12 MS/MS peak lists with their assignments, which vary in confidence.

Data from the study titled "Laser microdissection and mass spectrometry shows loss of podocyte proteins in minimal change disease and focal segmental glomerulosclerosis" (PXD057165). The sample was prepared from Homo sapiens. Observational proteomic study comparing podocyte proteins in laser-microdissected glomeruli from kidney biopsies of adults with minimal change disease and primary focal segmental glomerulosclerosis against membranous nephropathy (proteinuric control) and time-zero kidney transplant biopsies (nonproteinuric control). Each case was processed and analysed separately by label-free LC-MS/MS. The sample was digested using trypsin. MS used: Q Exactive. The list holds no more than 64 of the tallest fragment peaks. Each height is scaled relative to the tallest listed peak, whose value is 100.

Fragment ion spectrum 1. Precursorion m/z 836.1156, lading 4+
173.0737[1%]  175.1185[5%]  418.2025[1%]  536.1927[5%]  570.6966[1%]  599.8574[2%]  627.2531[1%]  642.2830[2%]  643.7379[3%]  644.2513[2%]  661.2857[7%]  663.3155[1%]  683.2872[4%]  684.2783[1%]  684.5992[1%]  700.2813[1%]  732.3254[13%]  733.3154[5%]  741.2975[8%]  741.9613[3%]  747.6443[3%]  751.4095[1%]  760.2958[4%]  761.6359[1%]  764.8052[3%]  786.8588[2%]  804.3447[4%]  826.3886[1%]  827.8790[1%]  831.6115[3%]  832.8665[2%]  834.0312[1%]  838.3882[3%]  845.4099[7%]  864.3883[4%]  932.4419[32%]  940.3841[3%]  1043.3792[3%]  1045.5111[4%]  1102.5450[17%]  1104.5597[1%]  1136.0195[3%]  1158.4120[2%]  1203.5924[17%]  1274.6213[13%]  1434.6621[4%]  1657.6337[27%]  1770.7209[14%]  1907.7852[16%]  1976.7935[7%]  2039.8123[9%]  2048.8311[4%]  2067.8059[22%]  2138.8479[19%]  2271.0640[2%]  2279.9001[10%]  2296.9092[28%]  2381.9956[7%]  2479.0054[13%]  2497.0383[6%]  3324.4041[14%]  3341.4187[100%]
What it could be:
#1 M(+15.99)VQE(-18.01)QC(+57.02)C(+57.02)HSQLEELHC(+57.02)ATGISLANEQDR	moderate
Assigned peaks: 175.1185 y1; 418.2025 y3; 661.2857 y5; 732.3254 y6; 845.4099 y7; 932.4419 y8; 1102.5450 y10; 1203.5924 y11; 1274.6213 y12; 1434.6621 y13; 2271.0640 y20; 536.1927 b8^2+; 1158.4120 b9; 643.7379 b10^2+; 700.2813 b11^2+; 764.8052 b12^2+; 1657.6337 b13; 1770.7209 b14; 1907.7852 b15; 2067.8059 b16; 2138.8479 b17; 2296.9092 b19; 2497.0383 b21; 570.6966 b9-H2O^2+; 2279.9001 b19-NH3; 2479.0054 b21-H2O; 2039.8123 a16; 831.6115 precursor-H2O^4+; 3341.4187 precursor

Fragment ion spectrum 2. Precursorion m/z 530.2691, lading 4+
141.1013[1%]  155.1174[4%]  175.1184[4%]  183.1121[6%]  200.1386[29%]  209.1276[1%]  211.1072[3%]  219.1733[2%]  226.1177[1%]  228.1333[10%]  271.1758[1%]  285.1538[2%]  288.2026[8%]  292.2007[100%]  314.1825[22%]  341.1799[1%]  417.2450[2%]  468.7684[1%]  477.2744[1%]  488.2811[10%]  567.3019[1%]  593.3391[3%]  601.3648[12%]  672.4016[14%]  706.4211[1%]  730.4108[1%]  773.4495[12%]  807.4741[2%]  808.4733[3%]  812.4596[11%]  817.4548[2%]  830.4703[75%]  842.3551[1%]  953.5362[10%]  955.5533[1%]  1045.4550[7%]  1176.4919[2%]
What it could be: none found

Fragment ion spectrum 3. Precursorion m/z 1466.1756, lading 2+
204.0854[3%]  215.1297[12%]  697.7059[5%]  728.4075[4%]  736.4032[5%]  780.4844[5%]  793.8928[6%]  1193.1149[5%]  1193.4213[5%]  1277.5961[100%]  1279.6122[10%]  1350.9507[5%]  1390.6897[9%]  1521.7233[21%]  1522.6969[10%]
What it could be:
#1 NEGEGAYEAELFVMIPEEADYVGIER isolated at M+1	low
Assigned peaks: 736.4032 y6; 1277.5961 y11; 1390.6897 y12; 1521.7233 y13

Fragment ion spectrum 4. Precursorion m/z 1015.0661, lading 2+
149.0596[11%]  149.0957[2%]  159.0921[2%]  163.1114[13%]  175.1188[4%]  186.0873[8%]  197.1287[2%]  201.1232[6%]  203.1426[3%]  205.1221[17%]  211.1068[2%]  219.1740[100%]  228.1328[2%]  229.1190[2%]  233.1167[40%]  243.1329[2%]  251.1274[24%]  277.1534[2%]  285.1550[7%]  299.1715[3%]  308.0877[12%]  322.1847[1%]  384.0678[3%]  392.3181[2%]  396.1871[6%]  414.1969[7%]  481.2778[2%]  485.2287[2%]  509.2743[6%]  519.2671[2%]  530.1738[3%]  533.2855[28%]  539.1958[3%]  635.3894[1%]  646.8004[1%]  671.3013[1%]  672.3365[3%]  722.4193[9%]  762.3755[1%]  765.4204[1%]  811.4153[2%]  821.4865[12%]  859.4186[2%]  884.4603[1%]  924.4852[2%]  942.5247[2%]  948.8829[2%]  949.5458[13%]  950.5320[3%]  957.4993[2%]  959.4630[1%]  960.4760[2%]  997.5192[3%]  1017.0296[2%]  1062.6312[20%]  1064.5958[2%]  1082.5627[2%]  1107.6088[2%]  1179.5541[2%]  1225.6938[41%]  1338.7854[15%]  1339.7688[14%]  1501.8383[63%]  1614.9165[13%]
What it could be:
#1 EVGQIYLYLQVSSLLFR isolated at M+1	very high
Assigned peaks: 175.1188 y1; 322.1847 y2; 635.3894 y5; 722.4193 y6; 821.4865 y7; 949.5458 y8; 1062.6312 y9; 1225.6938 y10; 1338.7854 y11; 1501.8383 y12; 1614.9165 y13; 229.1190 b2; 414.1969 b4; 211.1068 b2-H2O; 396.1871 b4-H2O; 509.2743 b5-H2O; 672.3365 b6-H2O; 201.1232 a2; 285.1550 internal-VGQ; 299.1715 internal-GQI

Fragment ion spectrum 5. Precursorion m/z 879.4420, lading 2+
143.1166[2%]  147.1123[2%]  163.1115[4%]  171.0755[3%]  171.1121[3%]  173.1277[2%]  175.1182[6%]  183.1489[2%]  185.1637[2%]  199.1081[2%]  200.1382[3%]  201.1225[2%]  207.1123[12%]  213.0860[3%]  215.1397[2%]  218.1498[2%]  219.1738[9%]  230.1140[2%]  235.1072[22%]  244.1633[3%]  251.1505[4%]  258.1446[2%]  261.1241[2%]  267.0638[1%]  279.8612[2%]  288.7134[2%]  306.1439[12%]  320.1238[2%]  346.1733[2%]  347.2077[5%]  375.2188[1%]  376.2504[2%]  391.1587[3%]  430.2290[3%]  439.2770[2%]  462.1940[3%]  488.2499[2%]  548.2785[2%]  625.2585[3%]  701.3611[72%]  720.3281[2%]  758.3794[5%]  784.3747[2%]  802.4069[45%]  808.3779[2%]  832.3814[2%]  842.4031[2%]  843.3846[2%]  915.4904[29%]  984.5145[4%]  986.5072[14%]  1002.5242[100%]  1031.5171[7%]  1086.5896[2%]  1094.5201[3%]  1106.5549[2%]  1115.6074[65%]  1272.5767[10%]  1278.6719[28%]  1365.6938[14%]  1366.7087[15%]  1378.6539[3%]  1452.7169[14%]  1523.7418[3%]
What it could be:
#1 YAASSYLSLTPEQWK(+14.02)	moderate
#2 YAASSYLSLTPE(+14.02)QWK	very low
The fragments leave the site open.
Assigned peaks for the leading candidate: 347.2077 y2; 701.3611 y5; 802.4069 y6; 915.4904 y7; 1002.5242 y8; 1115.6074 y9; 1278.6719 y10; 1365.6938 y11; 235.1072 b2; 306.1439 b3; 843.3846 b8; 143.1166 y1-H2O; 984.5145 y8-H2O; 462.1940 b5-H2O; 625.2585 b6-H2O; 207.1123 a2; 171.1121 internal-TP-CO; 173.1277 internal-LS-CO; 199.1081 internal-TP; 201.1225 internal-LS; 215.1397 internal-LT; 230.1140 internal-AAS; 1366.7087 y11 isotope

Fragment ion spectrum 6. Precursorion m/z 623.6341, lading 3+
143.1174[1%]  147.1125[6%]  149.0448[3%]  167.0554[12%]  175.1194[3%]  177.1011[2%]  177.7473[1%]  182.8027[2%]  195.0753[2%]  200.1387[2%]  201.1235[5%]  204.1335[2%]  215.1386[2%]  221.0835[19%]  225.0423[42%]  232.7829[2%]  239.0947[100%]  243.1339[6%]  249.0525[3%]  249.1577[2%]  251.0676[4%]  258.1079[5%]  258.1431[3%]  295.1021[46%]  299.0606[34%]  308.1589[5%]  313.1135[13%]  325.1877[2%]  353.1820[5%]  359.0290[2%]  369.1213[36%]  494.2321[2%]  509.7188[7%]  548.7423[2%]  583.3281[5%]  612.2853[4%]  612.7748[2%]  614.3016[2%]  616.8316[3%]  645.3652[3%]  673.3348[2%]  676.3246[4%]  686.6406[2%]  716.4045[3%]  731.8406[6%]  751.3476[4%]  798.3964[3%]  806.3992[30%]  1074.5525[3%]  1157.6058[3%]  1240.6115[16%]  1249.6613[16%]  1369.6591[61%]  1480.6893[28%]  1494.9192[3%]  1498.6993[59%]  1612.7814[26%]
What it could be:
#1 EQLEEEEEAK(+14.02)HNLEK	very low
#2 EQLEEE(+14.02)EEAKHNLEK	very low
#3 EQLEEEE(+14.02)EAKHNLEK	very low
#4 EQLEEEEE(+14.02)AKHNLEK	very low
The fragments leave the site open.
Assigned peaks for the leading candidate: 147.1125 y1; 1240.6115 y10; 1369.6591 y11; 1498.6993 y12; 806.3992 y13^2+; 258.1079 b2; 258.1431 y2-H2O; 676.3246 y11-H2O^2+; 1480.6893 y12-H2O; 353.1820 b3-H2O; 494.2321 internal-HNLE

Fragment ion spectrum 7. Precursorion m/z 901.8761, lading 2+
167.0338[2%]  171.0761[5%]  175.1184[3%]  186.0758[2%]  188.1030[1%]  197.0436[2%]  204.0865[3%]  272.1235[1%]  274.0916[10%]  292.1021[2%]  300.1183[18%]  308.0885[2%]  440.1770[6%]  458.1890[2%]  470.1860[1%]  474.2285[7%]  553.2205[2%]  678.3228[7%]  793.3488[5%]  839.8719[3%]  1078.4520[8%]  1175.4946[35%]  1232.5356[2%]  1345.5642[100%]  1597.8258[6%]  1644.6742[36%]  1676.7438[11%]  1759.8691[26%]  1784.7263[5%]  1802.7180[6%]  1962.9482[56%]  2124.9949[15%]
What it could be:
#1 GTP(+15.99)GEP(+15.99)GPP(+15.99)GDDGFP(+15.99)GER	moderate
Assigned peaks: 175.1184 y1; 474.2285 y4; 678.3228 y6; 793.3488 y7; 1078.4520 y10; 1175.4946 y11; 1232.5356 y12; 1345.5642 y13; 1644.6742 y16; 272.1235 b3; 458.1890 b5; 440.1770 b5-H2O; 553.2205 b6-H2O; 171.0761 internal-P(+15.99)G; 300.1183 internal-P(+15.99)GE; 470.1860 internal-P(+15.99)GEP(+15.99)G

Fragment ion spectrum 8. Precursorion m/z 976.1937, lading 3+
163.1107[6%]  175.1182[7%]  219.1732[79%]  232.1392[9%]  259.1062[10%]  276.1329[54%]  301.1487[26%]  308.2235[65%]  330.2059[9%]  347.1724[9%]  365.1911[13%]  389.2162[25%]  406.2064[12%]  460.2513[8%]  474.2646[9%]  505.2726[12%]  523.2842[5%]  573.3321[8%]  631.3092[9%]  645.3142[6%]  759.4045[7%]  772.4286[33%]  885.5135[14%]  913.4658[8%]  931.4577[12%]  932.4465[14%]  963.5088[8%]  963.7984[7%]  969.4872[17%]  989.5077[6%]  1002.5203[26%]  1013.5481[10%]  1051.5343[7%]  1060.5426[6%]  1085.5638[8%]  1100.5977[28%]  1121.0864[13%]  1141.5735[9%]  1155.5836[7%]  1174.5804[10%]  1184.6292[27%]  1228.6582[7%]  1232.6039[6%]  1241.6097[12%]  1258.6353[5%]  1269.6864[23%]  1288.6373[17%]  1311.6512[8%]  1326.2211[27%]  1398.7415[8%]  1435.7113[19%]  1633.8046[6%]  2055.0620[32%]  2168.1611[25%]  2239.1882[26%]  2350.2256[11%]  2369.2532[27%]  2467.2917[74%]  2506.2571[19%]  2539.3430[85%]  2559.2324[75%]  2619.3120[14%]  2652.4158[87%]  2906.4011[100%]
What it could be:
#1 FQLAVEALEQEK(+14.02)QGLQSQIAQVLEGR	moderate
#2 FQLAVEALEQE(+14.02)KQGLQSQIAQVLEGR	very low
The fragments leave the site open.
Assigned peaks for the leading candidate: 175.1182 y1; 232.1392 y2; 474.2646 y4; 573.3321 y5; 772.4286 y7; 885.5135 y8; 1100.5977 y10; 1228.6582 y11; 1398.7415 y13; 963.5088 y17^2+; 2055.0620 y18; 2168.1611 y19; 2239.1882 y20; 1184.6292 y21^2+; 2467.2917 y22; 1269.6864 y23^2+; 1326.2211 y24^2+; 276.1329 b2; 389.2162 b3; 460.2513 b4; 759.4045 b7; 1258.6353 b11; 2350.2256 y21-H2O; 259.1062 b2-NH3; 1241.6097 b11-NH3

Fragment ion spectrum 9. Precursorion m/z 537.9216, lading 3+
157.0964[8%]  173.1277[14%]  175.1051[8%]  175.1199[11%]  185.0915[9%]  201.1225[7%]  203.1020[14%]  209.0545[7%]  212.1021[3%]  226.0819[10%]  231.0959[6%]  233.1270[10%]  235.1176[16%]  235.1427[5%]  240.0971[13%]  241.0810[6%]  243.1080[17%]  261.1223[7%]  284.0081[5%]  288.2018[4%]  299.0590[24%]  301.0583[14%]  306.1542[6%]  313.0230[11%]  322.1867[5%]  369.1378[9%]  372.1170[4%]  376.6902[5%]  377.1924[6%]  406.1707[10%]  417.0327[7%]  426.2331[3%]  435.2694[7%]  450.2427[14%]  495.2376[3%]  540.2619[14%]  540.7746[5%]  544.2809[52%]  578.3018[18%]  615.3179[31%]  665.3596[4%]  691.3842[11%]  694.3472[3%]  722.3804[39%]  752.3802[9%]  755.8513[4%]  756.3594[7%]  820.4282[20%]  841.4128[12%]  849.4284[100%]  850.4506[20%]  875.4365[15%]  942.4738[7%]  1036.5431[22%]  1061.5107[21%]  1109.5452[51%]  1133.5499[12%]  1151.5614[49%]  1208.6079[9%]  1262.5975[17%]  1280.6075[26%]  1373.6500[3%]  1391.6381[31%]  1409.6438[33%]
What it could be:
#1 TTEEN(+0.98)GEKGTEIFR	very high
Assigned peaks: 175.1199 y1; 322.1867 y2; 435.2694 y3; 665.3596 y5; 722.3804 y6; 1036.5431 y9; 1151.5614 y10; 1280.6075 y11; 1409.6438 y12; 755.8513 y13^2+; 203.1020 b2; 1133.5499 y10-H2O; 1262.5975 y11-H2O; 1391.6381 y12-H2O; 185.0915 b2-H2O; 175.1051 a2; 756.3594 y13^2+ isotope

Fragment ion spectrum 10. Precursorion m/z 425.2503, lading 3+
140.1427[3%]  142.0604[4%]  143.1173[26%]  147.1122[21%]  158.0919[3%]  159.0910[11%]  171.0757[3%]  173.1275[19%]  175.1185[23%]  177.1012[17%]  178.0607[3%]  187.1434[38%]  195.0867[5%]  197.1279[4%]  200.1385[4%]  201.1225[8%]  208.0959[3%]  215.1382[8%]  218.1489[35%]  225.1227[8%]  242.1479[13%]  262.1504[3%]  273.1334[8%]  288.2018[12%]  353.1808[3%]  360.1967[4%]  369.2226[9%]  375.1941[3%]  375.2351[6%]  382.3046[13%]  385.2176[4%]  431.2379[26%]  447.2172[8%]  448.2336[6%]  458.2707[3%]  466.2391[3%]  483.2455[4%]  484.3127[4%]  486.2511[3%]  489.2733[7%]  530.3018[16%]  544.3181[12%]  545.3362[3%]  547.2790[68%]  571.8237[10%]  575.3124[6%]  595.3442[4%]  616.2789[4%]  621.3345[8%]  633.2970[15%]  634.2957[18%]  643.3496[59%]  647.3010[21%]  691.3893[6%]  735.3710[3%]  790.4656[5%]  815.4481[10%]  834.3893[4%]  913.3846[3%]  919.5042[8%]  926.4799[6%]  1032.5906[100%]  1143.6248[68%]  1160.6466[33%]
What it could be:
#1 LQLEK(+14.02)VTTEAK	moderate
Assigned peaks: 147.1122 y1; 218.1489 y2; 448.2336 y4; 790.4656 y7; 919.5042 y8; 1032.5906 y9; 1160.6466 y10; 242.1479 b2; 200.1385 y2-H2O; 201.1225 y2-NH3; 1143.6248 y10-NH3; 571.8237 y10-H2O^2+; 225.1227 b2-NH3; 484.3127 internal-LEK(+14.02)V

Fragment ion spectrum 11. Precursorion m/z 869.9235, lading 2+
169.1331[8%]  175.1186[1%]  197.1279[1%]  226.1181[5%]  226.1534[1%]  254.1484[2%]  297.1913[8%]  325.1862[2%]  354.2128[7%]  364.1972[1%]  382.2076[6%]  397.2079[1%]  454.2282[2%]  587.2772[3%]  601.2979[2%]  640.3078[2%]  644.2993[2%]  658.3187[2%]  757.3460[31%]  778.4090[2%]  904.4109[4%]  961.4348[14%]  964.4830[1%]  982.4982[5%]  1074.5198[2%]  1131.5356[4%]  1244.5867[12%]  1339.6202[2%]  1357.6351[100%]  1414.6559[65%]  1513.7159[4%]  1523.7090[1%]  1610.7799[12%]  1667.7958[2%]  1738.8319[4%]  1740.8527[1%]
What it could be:
#1 AGPVGP(+15.99)P(+15.99)GLGFP(+15.99)GP(+15.99)P(+15.99)GER	moderate
Assigned peaks: 175.1186 y1; 587.2772 y5; 644.2993 y6; 757.3460 y7; 904.4109 y8; 961.4348 y9; 1074.5198 y10; 1131.5356 y11; 1244.5867 y12; 1357.6351 y13; 1414.6559 y14; 1513.7159 y15; 1610.7799 y16; 1667.7958 y17; 226.1181 b3; 325.1862 b4; 382.2076 b5; 778.4090 b9; 982.4982 b11; 1339.6202 y13-H2O; 364.1972 b5-H2O; 964.4830 b11-H2O; 297.1913 a4; 354.2128 a5; 1738.8319 precursor; 169.1331 internal-PV-CO; 197.1279 internal-PV; 254.1484 internal-GPV; 397.2079 internal-P(+15.99)P(+15.99)GL; 454.2282 internal-P(+15.99)P(+15.99)GLG; 601.2979 internal-P(+15.99)P(+15.99)GLGF

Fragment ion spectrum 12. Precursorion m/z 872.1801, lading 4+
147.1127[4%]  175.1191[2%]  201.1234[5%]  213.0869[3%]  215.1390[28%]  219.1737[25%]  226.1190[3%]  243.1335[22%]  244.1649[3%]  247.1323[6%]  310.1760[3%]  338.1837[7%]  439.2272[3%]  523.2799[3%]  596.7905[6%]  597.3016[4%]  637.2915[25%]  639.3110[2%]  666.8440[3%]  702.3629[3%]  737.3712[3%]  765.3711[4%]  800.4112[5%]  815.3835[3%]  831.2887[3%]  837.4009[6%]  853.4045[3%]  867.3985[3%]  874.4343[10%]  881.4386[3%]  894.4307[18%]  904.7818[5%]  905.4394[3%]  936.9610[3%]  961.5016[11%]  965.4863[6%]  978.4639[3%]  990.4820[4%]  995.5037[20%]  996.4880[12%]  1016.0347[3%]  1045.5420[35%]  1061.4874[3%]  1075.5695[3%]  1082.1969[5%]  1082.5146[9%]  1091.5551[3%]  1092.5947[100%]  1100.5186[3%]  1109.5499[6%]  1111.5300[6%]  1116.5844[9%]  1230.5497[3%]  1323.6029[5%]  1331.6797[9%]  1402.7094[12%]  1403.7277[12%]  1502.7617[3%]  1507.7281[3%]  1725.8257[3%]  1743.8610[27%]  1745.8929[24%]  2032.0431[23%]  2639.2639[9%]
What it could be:
#1 IESSSASLAN(+0.98)GHTLDLNC(+57.02)LVASQAPHTITWYK	moderate
#2 IESSSASLANGHTLDLN(+0.98)C(+57.02)LVASQAPHTITWYK	very low
The fragments leave the site open.
Assigned peaks for the leading candidate: 147.1127 y1; 310.1760 y2; 597.3016 y4; 1045.5420 y8; 523.2799 y8^2+; 1116.5844 y9; 1331.6797 y11; 1402.7094 y12; 243.1335 b2; 215.1390 a2